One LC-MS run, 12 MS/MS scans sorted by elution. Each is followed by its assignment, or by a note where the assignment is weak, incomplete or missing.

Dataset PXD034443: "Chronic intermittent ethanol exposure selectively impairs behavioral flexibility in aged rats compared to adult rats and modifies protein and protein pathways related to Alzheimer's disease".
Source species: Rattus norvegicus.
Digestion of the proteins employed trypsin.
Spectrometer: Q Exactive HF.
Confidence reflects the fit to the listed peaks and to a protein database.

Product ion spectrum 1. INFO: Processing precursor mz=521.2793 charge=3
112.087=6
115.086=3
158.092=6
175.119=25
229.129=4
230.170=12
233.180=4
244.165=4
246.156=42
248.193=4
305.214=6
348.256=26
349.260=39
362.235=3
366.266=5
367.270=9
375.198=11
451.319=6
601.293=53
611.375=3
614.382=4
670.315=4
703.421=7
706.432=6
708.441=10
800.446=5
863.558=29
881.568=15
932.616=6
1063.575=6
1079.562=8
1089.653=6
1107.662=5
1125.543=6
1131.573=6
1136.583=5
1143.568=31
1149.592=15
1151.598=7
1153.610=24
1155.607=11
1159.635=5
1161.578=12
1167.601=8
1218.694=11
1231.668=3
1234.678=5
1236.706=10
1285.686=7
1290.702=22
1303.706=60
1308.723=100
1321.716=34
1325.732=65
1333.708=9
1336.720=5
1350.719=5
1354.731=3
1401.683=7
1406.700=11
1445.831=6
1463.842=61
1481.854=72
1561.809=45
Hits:
1. (+304.21)-GK(+304.21)S(+79.97)PEEAR [99%]
Calculated monoisotopic mass: 1560.8158 Da
Precursor error: +0.2 ppm
Protein: Glucose-6-phosphate isomerase (Gpi, Q6P6V0)
What each peak is:
112.087: R-NH3 immonium
158.092: y1-NH3
175.119: y1
229.129: y2-NH3
246.156: y2
305.214: whole tag
362.235: b1
375.198: y3
601.293: y5
670.315: y6-H3PO4
863.558: b3-H3PO4
1089.653: b5-H3PO4
1218.694: b6-H3PO4

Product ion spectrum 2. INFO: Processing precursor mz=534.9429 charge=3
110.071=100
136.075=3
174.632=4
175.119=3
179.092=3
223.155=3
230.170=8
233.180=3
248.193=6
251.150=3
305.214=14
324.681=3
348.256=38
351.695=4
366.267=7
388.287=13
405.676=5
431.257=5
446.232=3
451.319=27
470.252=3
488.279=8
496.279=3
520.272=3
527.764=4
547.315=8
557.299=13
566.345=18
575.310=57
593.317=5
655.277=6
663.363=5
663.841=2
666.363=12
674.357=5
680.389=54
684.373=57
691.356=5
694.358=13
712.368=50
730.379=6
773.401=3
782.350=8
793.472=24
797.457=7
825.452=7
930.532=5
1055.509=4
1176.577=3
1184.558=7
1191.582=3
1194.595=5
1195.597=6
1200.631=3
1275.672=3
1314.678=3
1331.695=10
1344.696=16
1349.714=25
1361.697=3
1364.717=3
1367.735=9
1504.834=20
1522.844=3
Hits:
1. (+304.21)-GS(+79.97)GSHLNDK(+304.21) [95%]
Calculated monoisotopic mass: 1601.8060 Da
Precursor error: +0.6 ppm
Protein: Basigin (Bsg, P26453)
What each peak is:
110.071: H immonium
223.155: HL-CO internal
251.150: HL internal
305.214: whole tag
405.676: b5²⁺
431.257: b2-H3PO4
451.319: y1
470.252: b7-H3PO4²⁺
488.279: b3-H3PO4
527.764: b8-H3PO4²⁺
566.345: y2
575.310: b4-H3PO4
655.277: b4-H2O
663.363: y3-NH3
680.389: y3
712.368: b5-H3PO4
793.472: y4
825.452: b6-H3PO4
930.532: y5

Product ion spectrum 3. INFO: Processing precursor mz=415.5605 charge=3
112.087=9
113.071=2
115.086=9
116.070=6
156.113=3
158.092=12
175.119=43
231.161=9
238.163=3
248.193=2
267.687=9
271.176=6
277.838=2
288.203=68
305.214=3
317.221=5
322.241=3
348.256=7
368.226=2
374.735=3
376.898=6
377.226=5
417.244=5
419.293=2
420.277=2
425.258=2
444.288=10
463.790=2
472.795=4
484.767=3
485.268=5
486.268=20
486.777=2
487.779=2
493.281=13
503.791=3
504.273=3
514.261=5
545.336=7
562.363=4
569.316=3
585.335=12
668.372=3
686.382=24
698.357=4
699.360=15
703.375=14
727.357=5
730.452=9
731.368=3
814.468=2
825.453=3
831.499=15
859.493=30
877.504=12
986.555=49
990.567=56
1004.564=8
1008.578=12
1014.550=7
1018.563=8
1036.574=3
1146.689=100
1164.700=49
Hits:
1. (+304.21)-RTVS(+79.97)EIR [99%]
Calculated monoisotopic mass: 1243.6610 Da
Precursor error: -1.1 ppm
What each peak is:
112.087: R-NH3 immonium
158.092: y1-NH3
175.119: y1
231.161: b1²⁺
271.176: y2-NH3
288.203: y2
305.214: whole tag
417.244: y3
486.268: y4-H3PO4
545.336: b2-NH3
562.363: b2
585.335: y5-H3PO4
686.382: y6-H3PO4
730.452: b4-H3PO4
859.493: b5-H3PO4

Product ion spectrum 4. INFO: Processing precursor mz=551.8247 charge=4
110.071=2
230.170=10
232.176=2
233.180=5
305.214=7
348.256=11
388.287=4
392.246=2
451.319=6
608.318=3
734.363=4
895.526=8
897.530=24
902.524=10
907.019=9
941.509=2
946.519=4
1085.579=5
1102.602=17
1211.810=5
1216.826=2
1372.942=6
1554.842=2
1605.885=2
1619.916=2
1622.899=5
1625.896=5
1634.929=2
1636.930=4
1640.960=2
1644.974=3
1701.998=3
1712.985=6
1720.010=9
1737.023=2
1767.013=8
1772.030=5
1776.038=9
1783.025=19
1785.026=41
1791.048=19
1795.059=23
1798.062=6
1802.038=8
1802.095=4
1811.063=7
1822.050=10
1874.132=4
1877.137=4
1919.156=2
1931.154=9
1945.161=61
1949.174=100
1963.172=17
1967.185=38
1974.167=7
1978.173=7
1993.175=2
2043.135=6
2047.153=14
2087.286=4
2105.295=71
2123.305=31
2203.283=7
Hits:
1. (+304.21)-SSEGS(+79.97)GK(+304.21)K(+304.21)K(+304.21) [85%]
2. (+304.21)-SS(+79.97)EGSGK(+304.21)K(+304.21)K(+304.21) [5%]
Same sequence; the site is what is uncertain.
Calculated monoisotopic mass: 2203.2720 Da
Precursor error: -1.0 ppm
Protein: 1-phosphatidylinositol 4,5-bisphosphate phosphodiesterase beta-1 (Plcb1, P10687)
What each peak is (top candidate):
305.214: whole tag
392.246: b1
451.319: y1
608.318: b3
734.363: b5-H3PO4
907.019: y8²⁺
1372.942: y4

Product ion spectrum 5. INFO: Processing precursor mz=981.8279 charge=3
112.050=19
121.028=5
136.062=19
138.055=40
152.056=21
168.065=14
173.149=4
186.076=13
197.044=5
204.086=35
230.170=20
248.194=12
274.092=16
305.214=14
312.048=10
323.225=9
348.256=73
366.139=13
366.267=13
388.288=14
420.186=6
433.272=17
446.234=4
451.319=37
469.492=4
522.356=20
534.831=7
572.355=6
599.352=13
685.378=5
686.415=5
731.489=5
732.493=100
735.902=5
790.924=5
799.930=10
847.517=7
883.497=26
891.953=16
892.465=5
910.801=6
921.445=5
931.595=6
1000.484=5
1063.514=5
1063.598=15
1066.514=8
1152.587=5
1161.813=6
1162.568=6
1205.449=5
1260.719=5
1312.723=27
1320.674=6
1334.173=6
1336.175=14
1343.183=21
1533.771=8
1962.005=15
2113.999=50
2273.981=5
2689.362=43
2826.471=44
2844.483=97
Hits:
1. (+304.21)-GHK(+304.21)HEDGTQS(+79.97)DSEDPLAK(+304.21) [95%]
Calculated monoisotopic mass: 2942.4593 Da
Precursor error: +0.9 ppm
Protein: Centrosomal protein 170B (Cep170b, D4A1G8)
What each peak is:
305.214: whole tag
451.319: y1
522.356: y2
534.831: b4²⁺
599.352: b5²⁺
685.378: b7²⁺
732.493: y4
735.902: b8²⁺
790.924: b9-H2O²⁺
799.930: b9²⁺
847.517: y5
891.953: b11-H3PO4²⁺
931.595: b3
1063.598: y7
1162.568: b16-H3PO4²⁺
1312.723: b6
1533.771: y12-H3PO4
2113.999: b14-H3PO4

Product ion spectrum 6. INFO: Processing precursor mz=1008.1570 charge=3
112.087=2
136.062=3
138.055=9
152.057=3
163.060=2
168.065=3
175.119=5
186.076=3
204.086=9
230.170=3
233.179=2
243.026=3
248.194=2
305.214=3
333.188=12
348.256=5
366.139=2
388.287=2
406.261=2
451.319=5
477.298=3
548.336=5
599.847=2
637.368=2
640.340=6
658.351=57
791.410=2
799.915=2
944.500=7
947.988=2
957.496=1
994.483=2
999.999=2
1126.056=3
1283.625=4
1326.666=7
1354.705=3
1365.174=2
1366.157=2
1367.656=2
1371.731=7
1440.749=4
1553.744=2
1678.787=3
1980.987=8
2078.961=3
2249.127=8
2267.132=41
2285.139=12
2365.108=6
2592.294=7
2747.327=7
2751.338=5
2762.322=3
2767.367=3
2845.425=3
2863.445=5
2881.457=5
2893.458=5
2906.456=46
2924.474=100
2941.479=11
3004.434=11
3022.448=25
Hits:
1. (+304.21)-TAAPSPDRRDS(+79.97)ASPGAASGLDPLDSAR [45%]
2. (+304.21)-TAAPSPDRRDSAS(+79.97)PGAASGLDPLDSAR [45%]
Same sequence; the site is what is uncertain.
Protein: Potassium/sodium hyperpolarization-activated cyclic nucleotide-gated channel 2 (Hcn2, Q9JKA9)
What each peak is (top candidate):
112.087: R-NH3 immonium
175.119: y1
305.214: whole tag
333.188: y3
406.261: b1
477.298: b2
548.336: b3
640.340: y6-H2O
658.351: y6
799.915: b13-H3PO4²⁺
944.500: b7
947.988: b17-H3PO4²⁺
1326.666: y14
1354.705: b10-NH3
1371.731: b10
1440.749: b11-H3PO4
1553.744: y17-H3PO4
1678.787: b13-H2O
1980.987: y20-H3PO4
2078.961: y20
2267.132: b21-H3PO4
2365.108: b21
2592.294: b24-H3PO4
3022.448: precursor

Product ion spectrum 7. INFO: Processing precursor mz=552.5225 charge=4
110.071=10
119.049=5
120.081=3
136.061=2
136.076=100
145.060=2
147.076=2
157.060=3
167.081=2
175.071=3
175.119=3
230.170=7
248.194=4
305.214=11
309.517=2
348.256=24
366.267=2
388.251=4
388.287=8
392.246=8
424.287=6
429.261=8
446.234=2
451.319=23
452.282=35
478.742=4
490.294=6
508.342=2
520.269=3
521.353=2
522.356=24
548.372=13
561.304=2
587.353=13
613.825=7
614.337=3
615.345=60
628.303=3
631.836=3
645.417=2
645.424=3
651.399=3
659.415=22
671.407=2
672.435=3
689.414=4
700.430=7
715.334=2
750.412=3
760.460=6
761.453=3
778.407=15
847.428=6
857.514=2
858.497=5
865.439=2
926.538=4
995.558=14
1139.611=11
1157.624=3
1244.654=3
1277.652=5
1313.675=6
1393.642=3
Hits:
1. (+304.21)-FYYSSGSSS(+79.97)PTHAK(+304.21) [80%]
2. (+304.21)-FYYSSGS(+79.97)SSPTHAK(+304.21) [10%]
3. (+304.21)-FYYSSGSS(+79.97)SPTHAK(+304.21) [5%]
Same sequence; the site is what is uncertain.
Protein: Claudin-11 (Cldn11, Q99P82)
What each peak is (top candidate):
110.071: H immonium
120.081: F immonium
136.076: Y immonium
145.060: SG internal
147.076: SS-CO internal
157.060: SS-H2O internal
175.071: SS internal
305.214: whole tag
424.287: a1
429.261: y5²⁺
451.319: y1
452.282: b1
522.356: y2
587.353: a2
615.345: b2
628.303: y9²⁺
659.415: y3
715.334: y11²⁺
750.412: a3
760.460: y4
778.407: b3
847.428: b4-H2O
857.514: y5
865.439: b4
926.538: y6-H3PO4
1157.624: y9-H3PO4
1244.654: y10-H3PO4

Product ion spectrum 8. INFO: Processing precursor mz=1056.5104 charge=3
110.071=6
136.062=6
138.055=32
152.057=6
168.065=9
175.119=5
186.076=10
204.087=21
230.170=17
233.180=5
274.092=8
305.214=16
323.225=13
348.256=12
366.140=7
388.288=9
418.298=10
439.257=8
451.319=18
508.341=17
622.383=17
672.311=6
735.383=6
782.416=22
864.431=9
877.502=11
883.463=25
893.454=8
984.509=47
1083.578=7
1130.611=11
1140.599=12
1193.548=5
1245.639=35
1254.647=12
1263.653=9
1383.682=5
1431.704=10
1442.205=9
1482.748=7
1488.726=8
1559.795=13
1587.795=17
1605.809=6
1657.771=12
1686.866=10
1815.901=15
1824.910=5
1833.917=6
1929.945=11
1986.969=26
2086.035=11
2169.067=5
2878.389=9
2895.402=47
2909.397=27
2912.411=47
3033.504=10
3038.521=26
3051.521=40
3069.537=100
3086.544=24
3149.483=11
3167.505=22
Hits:
1. (+304.21)-LSSERPS(+79.97)SDGEGVVENGVTTC(+57.02)NGK(+304.21) [55%]
2. (+304.21)-LSSERPSS(+79.97)DGEGVVENGVTTC(+57.02)NGK(+304.21) [45%]
Same sequence; the site is what is uncertain.
What each peak is (top candidate):
305.214: whole tag
418.298: b1
439.257: b5²⁺
451.319: y1
508.341: y2
622.383: y3
672.311: b9²⁺
782.416: y4
877.502: b5
883.463: y5
984.509: y6
1083.578: y7
1130.611: b8-H3PO4
1140.599: y8
1193.548: b20²⁺
1245.639: b9-H3PO4
1254.647: y9
1383.682: y10
1431.704: b11-H3PO4
1482.748: y11
1488.726: b12-H3PO4
1587.795: b13-H3PO4
1686.866: b14-H3PO4
1815.901: b15-H3PO4
1824.910: y15
1929.945: b16-H3PO4
1986.969: b17-H3PO4
2086.035: b18-H3PO4
3167.505: precursor

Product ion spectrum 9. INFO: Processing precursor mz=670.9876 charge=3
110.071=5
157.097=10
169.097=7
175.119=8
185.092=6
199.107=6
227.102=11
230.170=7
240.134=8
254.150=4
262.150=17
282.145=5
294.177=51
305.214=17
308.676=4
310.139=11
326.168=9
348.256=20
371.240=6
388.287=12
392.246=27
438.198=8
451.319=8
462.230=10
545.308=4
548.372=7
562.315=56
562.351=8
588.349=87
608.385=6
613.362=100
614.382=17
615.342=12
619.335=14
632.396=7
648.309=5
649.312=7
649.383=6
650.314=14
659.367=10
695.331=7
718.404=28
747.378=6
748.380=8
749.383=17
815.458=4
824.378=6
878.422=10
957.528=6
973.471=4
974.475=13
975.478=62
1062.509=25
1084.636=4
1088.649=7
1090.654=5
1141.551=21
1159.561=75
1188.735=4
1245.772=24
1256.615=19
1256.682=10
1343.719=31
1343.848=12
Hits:
1. (+304.21)-STS(+79.97)PPPSPEVWAESR [60%]
2. (+304.21)-STSPPPS(+79.97)PEVWAESR [20%]
3. (+304.21)-ST(+79.97)SPPPSPEVWAESR [10%]
Same sequence; the site is what is uncertain.
What each peak is (top candidate):
175.119: y1
262.150: y2
305.214: whole tag
392.246: b1
462.230: y4
562.315: b3-H3PO4
648.309: y5
659.367: b4-H3PO4
747.378: y6
973.471: y8

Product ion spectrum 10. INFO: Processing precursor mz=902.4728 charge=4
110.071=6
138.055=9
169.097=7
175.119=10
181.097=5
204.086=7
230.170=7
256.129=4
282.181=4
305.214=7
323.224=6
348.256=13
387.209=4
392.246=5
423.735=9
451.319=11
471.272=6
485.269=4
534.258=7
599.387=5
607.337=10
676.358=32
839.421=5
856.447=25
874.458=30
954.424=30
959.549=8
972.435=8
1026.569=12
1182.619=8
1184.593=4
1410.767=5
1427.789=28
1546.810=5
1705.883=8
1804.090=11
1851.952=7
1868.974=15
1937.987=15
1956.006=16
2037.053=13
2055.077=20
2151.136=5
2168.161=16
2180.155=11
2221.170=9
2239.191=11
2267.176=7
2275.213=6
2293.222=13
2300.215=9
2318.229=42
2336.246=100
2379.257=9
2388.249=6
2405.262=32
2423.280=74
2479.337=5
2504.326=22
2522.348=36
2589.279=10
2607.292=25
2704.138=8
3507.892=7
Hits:
1. (+304.21)-STNS(+79.97)PTIVSPAIVSPTQDSRPNMSRPLITR [98%]
Calculated monoisotopic mass: 3605.8561 Da
Precursor error: +1.7 ppm
Protein: Potassium channel tetramerization domain containing 1 (Kctd1, A0ABK0M2H2)
What each peak is:
169.097: PA internal
175.119: y1
256.129: SPA internal
282.181: PAI internal
305.214: whole tag
392.246: b1
599.387: y5
607.337: b3
676.358: b4-H3PO4
874.458: b6-H3PO4
954.424: b6-H2O
972.435: b6
1184.593: b8
1410.767: y12-NH3
1427.789: y12
1851.952: y16-NH3
1868.974: y16
1937.987: y17-H2O
1956.006: y17
2037.053: y18-H2O
2055.077: y18
2151.136: y19-NH3
2168.161: y19
2221.170: y20-H2O
2239.191: y20
2318.229: y21-H2O
2336.246: y21
2405.262: y22-H2O
2423.280: y22
2504.326: y23-H2O
2522.348: y23

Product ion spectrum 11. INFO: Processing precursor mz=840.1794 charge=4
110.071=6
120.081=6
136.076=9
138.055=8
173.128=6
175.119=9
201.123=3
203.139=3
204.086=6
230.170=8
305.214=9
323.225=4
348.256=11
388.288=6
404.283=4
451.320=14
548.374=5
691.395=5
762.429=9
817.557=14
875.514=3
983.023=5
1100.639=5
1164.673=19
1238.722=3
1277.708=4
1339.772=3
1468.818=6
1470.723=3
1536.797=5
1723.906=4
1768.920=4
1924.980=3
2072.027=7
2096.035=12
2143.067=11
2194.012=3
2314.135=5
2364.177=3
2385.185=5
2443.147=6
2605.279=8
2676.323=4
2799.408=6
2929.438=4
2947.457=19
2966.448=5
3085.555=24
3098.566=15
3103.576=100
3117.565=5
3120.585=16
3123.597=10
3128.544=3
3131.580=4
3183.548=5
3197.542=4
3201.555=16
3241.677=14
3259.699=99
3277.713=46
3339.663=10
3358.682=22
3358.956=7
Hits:
1. (+304.21)-GVTEAIQNFSFRS(+79.97)QEDMSEPLK(+304.21)R [55%]
2. (+304.21)-GVTEAIQNFS(+79.97)FRSQEDMSEPLK(+304.21)R [30%]
Same sequence; the site is what is uncertain.
Protein: CLIP-associating protein 2 (Clasp2, Q99JD4)
What each peak is (top candidate):
120.081: F immonium
175.119: y1
305.214: whole tag
691.395: b4
762.429: b5
817.557: y4
875.514: b6
1164.673: y7
1536.797: y10
1723.906: b13-H3PO4
2096.035: b16-H3PO4
2194.012: b16
2385.185: y17-H3PO4
2443.147: b19-H3PO4
2799.408: y21-H3PO4
3183.548: b22

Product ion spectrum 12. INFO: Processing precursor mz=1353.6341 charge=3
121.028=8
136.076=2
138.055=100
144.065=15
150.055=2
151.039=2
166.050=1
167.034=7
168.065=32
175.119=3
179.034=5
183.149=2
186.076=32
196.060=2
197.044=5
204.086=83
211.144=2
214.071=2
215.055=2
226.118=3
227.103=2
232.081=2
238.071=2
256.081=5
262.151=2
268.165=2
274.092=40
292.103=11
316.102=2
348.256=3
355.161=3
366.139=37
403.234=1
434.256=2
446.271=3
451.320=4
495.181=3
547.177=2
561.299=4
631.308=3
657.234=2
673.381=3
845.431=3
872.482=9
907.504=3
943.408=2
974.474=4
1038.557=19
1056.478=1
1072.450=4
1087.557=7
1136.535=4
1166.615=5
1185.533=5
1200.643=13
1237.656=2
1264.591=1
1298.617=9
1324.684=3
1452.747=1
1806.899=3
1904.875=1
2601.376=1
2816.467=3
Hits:
1. (+304.21)-EGS(+79.97)LGDELLPLGYAEPEPQEGASAGAPS(+79.97)PTLDLASR [90%]
Calculated monoisotopic mass: 4057.8771 Da
Precursor error: +0.8 ppm
Protein: Potassium channel tetramerization domain containing 12 (Kctd12, A0A8I5Y7I2)
What each peak is:
136.076: Y immonium
175.119: y1
226.118: GAP internal
262.151: y2
268.165: PLG internal
355.161: EPQ internal
434.256: b1
446.271: y4
561.299: y5
631.308: PLGYAE internal
673.381: b4-H3PO4
845.431: b6-H3PO4
872.482: y8
943.408: b6
974.474: b7-H3PO4
1038.557: y10-H3PO4
1072.450: b7
1087.557: b8-H3PO4
1136.535: y10
1166.615: y12-H3PO4
1185.533: b8
1200.643: b9-H3PO4
1237.656: y13-H3PO4
1264.591: y12
1298.617: b9
1324.684: y14-H3PO4
1452.747: y16-H3PO4
1806.899: y19-H3PO4
1904.875: y19